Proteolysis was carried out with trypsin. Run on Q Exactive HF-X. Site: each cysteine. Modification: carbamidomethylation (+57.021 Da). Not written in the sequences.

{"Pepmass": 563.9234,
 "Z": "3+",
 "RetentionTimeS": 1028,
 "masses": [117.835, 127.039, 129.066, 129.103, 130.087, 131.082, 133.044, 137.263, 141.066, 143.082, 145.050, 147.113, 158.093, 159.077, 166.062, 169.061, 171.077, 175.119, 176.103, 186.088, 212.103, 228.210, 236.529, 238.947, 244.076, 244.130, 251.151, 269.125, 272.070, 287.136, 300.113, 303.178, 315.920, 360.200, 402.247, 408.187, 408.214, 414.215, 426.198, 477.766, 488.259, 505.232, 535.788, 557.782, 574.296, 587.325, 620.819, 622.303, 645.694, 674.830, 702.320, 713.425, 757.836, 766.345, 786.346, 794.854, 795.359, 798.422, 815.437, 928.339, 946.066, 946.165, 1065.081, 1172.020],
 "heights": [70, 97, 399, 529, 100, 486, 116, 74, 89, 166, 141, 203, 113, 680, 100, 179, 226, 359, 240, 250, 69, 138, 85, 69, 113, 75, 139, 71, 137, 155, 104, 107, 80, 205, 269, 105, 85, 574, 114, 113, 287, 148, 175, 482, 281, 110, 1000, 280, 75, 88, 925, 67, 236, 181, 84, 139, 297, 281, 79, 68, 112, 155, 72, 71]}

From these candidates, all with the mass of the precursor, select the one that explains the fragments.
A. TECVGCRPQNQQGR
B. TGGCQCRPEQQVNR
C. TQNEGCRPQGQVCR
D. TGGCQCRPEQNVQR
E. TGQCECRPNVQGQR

The answer is E.

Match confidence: very strong
Fragment matches: a2 = 131.082; immonium C(cam) = 133.044; b2-H2O = 141.066; y1-NH3 = 158.093; b2 = 159.077; y1 = 175.119; internal GQ = 186.088; internal PN = 212.103; b3-H2O = 269.125; b3 = 287.136; y2 = 303.178; y3 = 360.200; y8²⁺ = 477.766; y4 = 488.259; y9²⁺ = 557.782; y5 = 587.325; y10²⁺ = 622.303; y11²⁺ = 702.320; y12-NH3²⁺ = 757.836; y12²⁺ = 766.345; y13-NH3²⁺ = 786.346; y13²⁺ = 794.854; y7 = 798.422